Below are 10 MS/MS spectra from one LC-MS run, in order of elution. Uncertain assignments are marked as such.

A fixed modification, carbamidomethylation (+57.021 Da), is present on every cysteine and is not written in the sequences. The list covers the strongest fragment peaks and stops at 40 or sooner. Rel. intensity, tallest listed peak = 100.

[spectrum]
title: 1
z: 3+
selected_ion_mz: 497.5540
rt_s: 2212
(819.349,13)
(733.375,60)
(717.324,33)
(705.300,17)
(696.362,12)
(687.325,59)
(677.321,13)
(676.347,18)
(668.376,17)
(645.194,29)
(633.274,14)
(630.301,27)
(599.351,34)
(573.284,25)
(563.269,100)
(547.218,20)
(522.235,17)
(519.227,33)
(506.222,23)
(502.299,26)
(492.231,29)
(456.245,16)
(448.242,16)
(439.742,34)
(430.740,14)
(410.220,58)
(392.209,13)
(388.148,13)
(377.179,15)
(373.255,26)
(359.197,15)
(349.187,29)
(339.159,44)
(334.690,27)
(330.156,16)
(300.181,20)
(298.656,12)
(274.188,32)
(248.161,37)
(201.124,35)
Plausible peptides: {"S[Phospho]KSM[Oxidation]DLGIADETK": 0.55, "SKS[Phospho]M[Oxidation]DLGIADETK": 0.45}
The site of the modification is ambiguous.
From protein: Partitioning defective 3 homolog (PARD3, Q8TEW0); Residues: 850-862
Fragment ions for the first candidate: 248.161 y2; 359.197 y3-H2O; 492.231 y4; 547.218 b5-H3PO4; 563.269 y5; 645.194 b5; 676.347 y6; 717.324 b7-H3PO4; 733.375 y7

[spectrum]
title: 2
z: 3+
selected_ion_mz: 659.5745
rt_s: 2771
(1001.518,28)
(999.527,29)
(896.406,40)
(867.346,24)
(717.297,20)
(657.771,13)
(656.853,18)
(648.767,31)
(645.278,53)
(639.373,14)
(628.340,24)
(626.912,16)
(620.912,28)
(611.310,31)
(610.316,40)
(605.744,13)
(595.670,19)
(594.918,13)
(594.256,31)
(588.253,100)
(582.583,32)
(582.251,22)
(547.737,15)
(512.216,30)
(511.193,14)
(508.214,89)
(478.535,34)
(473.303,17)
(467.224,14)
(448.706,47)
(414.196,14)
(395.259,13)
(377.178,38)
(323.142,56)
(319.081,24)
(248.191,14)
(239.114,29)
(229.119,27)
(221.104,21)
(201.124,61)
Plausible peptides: {"DLTHSDSES[Phospho]S[Phospho]LHMSDR": 0.35, "DLTHS[Phospho]DSESS[Phospho]LHMSDR": 0.20, "DLTHSDS[Phospho]ESS[Phospho]LHMSDR": 0.20, "something else": 0.25}
The site of the modification is ambiguous.
Fragment ions for the first candidate: 201.124 a2; 229.119 b2; 323.142 y5^2; 377.178 y3; 414.196 y7-H3PO4^2; 467.224 b4; 508.214 y4; 626.912 precursor-H3PO4^3; 645.278 y5; 867.346 b8-H2O

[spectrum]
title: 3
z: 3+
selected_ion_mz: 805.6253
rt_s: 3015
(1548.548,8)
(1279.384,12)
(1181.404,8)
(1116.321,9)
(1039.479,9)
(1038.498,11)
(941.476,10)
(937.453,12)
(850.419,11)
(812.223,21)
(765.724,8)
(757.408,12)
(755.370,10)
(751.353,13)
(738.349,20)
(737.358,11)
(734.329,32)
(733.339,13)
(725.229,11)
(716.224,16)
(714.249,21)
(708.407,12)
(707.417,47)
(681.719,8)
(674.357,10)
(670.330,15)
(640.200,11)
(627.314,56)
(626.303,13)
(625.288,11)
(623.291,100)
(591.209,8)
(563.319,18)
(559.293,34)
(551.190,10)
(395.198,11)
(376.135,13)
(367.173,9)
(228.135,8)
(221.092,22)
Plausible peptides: {"YGGDS[Phospho]DHPS[Phospho]DGETSVQPMM[Oxidation]TK": 0.80, "YGGDS[Phospho]DHPS[Phospho]DGETSVQPM[Oxidation]MTK": 0.10}
The site of the modification is ambiguous.
From protein: Microprocessor complex subunit DGCR8 (DGCR8, Q8WYQ5); Residues: 267-287
Fragment ions for the first candidate: 221.092 b2; 228.135 internal-VQ; 367.173 y6-H2O^2; 376.135 internal-PMM[Oxidation]; 395.198 y3; 559.293 y5-CH4SO; 623.291 y5; 640.200 b12-H3PO4^2; 714.249 b7-H3PO4; 733.339 y6-H2O; 734.329 y6-NH3; 751.353 y6; 812.223 b7; 850.419 y7; 937.453 y8; 1038.498 y9; 1279.384 b12-H3PO4

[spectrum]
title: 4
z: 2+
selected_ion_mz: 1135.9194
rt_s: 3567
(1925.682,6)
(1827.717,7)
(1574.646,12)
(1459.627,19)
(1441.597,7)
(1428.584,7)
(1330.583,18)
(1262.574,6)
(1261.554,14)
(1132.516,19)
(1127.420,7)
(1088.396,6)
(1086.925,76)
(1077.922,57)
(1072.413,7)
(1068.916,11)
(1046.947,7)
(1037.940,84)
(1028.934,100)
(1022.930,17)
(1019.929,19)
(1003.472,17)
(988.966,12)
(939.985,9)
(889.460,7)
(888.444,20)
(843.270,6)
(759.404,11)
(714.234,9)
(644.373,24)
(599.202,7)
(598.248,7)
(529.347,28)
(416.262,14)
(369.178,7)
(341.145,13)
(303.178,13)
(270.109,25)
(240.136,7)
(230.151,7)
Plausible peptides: {"KTS[Phospho]SDDES[Phospho]EEDEDDLLQR": 0.70, "KTSS[Phospho]DDES[Phospho]EEDEDDLLQR": 0.25}
The site of the modification is ambiguous.
From protein: U3 small nucleolar RNA-associated protein 18 homolog (UTP18, Q9Y5J1); Residues: 203-220
Fragment ions for the first candidate: 230.151 b2; 303.178 y2; 416.262 y3; 529.347 y4; 644.373 y5; 714.234 b6; 759.404 y6; 843.270 b7; 888.444 y7; 1003.472 y8; 1086.925 precursor-H3PO4^2; 1132.516 y9; 1261.554 y10; 1330.583 y11-H3PO4; 1459.627 y12-H3PO4; 1574.646 y13-H3PO4

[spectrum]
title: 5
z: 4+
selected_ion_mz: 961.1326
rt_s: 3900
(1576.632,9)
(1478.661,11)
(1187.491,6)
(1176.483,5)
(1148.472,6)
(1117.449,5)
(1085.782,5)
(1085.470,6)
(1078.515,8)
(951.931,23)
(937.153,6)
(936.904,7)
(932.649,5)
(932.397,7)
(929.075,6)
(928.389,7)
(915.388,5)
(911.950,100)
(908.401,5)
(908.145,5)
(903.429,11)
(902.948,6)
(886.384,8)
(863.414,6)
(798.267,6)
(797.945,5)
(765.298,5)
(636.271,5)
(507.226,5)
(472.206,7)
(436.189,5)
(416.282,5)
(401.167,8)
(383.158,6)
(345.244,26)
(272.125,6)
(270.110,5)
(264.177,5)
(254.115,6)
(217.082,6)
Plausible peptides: {"SPSEAADEVCALEEKEPQKNES[Phospho]SNAS[Phospho]EEEACEK": 0.35, "SPSEAADEVCALEEKEPQKNESS[Phospho]NAS[Phospho]EEEACEK": 0.35, "SPSEAADEVCALEEKEPQKNES[Phospho]S[Phospho]NASEEEACEK": 0.20}
The site of the modification is ambiguous.
From protein: Ran-binding protein 3 (RANBP3, Q9H6Z4); Residues: 219-251
Fragment ions for the first candidate: 254.115 y4^2; 272.125 b3; 383.158 y6^2; 401.167 b4; 436.189 y3; 472.206 b5; 507.226 y4; 636.271 y5; 765.298 y6; 886.384 b9; 1117.449 b11; 1148.472 y10-H3PO4

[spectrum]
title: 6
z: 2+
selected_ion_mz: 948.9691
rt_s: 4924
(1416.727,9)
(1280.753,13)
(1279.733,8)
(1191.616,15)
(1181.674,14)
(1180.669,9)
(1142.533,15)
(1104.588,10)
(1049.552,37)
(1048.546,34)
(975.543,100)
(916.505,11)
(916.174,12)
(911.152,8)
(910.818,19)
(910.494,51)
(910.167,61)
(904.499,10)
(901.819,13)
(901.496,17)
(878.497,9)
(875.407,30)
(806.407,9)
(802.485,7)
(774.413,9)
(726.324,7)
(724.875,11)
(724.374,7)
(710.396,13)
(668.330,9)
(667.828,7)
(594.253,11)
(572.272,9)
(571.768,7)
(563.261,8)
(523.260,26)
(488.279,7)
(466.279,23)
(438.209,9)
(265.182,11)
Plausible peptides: {"LVTS[Phospho]PQSEPPAPFPPPR": 0.75, "LVT[Phospho]SPQSEPPAPFPPPR": 0.15}
The site of the modification is ambiguous.
From protein: Inactive tyrosine-protein kinase PEAK1 (PEAK1, Q9H792); Residues: 858-874
Fragment ions for the first candidate: 466.279 y4; 488.279 y9^2; 710.396 y6; 878.497 y8; 975.543 y9; 1104.588 y10; 1191.616 y11; 1416.727 y13

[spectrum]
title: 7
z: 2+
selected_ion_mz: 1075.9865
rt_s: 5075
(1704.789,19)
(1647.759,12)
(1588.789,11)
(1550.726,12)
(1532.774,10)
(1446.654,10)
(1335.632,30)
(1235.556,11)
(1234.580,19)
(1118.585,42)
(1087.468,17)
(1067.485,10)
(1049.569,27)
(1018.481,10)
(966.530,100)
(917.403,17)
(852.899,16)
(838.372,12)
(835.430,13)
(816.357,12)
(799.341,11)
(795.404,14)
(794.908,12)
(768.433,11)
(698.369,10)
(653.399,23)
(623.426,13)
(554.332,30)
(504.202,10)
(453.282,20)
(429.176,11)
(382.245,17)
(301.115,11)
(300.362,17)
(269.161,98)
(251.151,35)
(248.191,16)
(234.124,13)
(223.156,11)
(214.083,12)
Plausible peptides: {"GSSSQGPSQTST[Phospho]PTDVTAIHL": 0.90, "GSSSQGPSQTS[Phospho]TPTDVTAIHL": 0.10}
The site of the modification is ambiguous.
Modified residues: phosphorylation on T12; Matched intensity: 72%; From protein: G1/S-specific cyclin-D3 (CCND3, P30281); Residues: 272-292; Residues whose order the peaks leave open: G1-Q5, S8-Q9, S11-T12, P13-T14, H20-L21
Fragment ions for the first candidate: 214.083 b3-H2O; 251.151 y2-H2O; 269.161 y2; 301.115 b4-H2O; 382.245 y3; 429.176 b5-H2O; 453.282 y4; 504.202 b6; 554.332 y5; 653.399 y6; 768.433 y7; 816.357 b9; 852.899 y16^2; 917.403 b10; 966.530 y9; 1049.569 y10-H3PO4; 1067.485 precursor-NH3^2; 1087.468 b12-H3PO4; 1234.580 y11; 1335.632 y12; 1446.654 y13-NH3; 1550.726 y14; 1647.759 y15; 1704.789 y16

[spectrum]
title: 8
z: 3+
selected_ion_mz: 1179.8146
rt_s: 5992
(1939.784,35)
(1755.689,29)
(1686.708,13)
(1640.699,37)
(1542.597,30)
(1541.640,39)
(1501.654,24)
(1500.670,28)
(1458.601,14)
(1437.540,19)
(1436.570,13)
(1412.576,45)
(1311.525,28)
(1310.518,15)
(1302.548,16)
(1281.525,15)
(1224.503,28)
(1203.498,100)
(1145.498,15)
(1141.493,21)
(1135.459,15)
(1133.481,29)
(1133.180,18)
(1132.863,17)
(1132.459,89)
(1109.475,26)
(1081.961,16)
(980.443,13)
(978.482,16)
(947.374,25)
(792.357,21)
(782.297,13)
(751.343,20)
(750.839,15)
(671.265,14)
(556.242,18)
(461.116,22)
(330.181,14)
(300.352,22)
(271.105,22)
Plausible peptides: {"TEDSIRDYEDGMEVDTT[Phospho]PTVAGQFEDADVDH": 0.85, "TEDSIRDYEDGMEVDT[Phospho]TPTVAGQFEDADVDH": 0.10}
The site of the modification is ambiguous.
Modified residues: phosphorylation on T17; Matched intensity: 60%; From protein: Methylosome subunit pICln (CLNS1A, P54105); Residues: 207-237; Residues whose order the peaks leave open: T1-Y8, E13-V14, T16-T17, P18-T19, G22-Q23, F24-E25, A27-V29, D30-H31
Fragment ions for the first candidate: 271.105 y2; 556.242 y5; 671.265 y6; 750.839 y14^2; 751.343 y14^2 M+1; 782.297 y7-H2O; 792.357 y15-H3PO4^2; 947.374 y8; 980.443 b8; 1109.475 b9; 1132.459 y10; 1203.498 y11; 1224.503 b10; 1281.525 b11; 1302.548 y12; 1412.576 b12; 1500.670 y14; 1640.699 b14; 1755.689 b15; 1939.784 b17-H3PO4

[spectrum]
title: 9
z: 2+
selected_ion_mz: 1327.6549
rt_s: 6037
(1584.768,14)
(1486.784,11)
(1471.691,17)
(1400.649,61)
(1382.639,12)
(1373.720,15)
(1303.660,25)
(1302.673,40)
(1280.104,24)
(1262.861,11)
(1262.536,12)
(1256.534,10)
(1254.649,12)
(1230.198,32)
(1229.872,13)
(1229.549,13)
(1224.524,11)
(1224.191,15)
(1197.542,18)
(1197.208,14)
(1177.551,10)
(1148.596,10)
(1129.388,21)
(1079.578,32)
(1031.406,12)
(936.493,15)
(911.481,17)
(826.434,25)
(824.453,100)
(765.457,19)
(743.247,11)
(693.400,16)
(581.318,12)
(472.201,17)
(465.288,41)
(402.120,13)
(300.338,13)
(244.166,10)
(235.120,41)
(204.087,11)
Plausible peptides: {"ADTTTPTPTAILAPGS[Phospho]PASPPGSLEPK": 0.90}
Modified residues: phosphorylation on S16; Matched intensity: 46%; From protein: Bromodomain-containing protein 2 (BRD2, P25440); Residues: 283-309; Residues whose order the peaks leave open: A1-I11, P14-S16, P17-A18, P20-E25, P26-K27
Fragment ions: 244.166 y2; 472.201 b5-H2O; 824.453 y8; 911.481 y9; 1079.578 y11; 1148.596 y12-H3PO4; 1229.549 y12-NH3; 1254.649 b13; 1302.673 y14-H3PO4; 1373.720 y15-H3PO4; 1382.639 y14-H2O; 1400.649 y14; 1471.691 y15; 1486.784 y16-H3PO4; 1584.768 y16

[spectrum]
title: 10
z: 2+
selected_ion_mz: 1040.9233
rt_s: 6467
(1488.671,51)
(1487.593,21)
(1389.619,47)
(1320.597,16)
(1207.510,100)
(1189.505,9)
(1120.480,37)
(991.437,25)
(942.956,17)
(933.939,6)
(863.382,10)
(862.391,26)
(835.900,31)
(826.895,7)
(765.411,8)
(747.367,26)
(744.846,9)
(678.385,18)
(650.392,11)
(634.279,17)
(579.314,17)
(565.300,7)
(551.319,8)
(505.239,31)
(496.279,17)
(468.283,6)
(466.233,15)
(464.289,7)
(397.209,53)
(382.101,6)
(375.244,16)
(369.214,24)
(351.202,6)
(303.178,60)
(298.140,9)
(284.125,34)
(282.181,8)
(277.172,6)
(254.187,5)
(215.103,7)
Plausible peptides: {"VDS[Phospho]LVS[Phospho]LSEEDLESDQR": 0.99}
Modified residues: phosphorylation on S3 and phosphorylation on S6; Matched intensity: 71%; From protein: A-kinase anchor protein 13 (AKAP13, Q12802); Residues: 1640-1656; Residues whose order the peaks leave open: V1-D2, L4-V5, S14-D15, Q16-R17
Fragment ions: 215.103 b2; 284.125 b3-H3PO4; 303.178 y2; 382.101 b3; 397.209 b4-H3PO4; 496.279 b5-H3PO4; 505.239 y4; 634.279 y5; 744.846 y13-H3PO4^2; 747.367 y6; 862.391 y7; 991.437 y8; 1120.480 y9; 1189.505 y10-H2O; 1207.510 y10; 1320.597 y11; 1389.619 y12-H3PO4; 1487.593 y12; 1488.671 y13-H3PO4

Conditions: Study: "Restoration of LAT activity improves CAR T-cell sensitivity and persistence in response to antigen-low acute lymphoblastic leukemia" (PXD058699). Species of origin: Homo sapiens. Conditions of this sample: strain: Jurkat (CD22BBz CAR clone) co-incubated with NALM6; material: cells; time: 15 min co-incubation; extract: phosphopeptides (TiO2 and Fe-NTA enrichment); fraction: high pH fraction 6. enzyme=trypsin. The peptide ions were fragmented by HCD; the mass spectrometer was Q Exactive HF-X.